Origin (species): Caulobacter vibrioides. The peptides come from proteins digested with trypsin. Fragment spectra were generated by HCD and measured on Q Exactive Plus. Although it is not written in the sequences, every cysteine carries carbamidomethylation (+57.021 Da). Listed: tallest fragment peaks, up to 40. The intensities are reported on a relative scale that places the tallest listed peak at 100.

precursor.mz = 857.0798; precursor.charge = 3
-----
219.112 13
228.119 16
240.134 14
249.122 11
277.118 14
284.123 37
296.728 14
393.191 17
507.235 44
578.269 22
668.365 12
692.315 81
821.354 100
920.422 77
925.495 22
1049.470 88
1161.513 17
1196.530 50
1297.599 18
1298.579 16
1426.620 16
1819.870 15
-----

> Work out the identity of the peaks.
821.35 y7; 1049.47 y9; 692.32 y6; 920.42 y8; 1196.53 y10; 507.24 y4; 284.12 int PAD; 925.50 b9; 578.27 y5; 393.19 y3; 1426.62 y12; 277.12 int FE; 240.13 b2-H2O; 219.11 int AF; 249.12 int TF

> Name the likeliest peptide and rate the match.
EKSPADLLAFAETFEVENANSMR (0.99)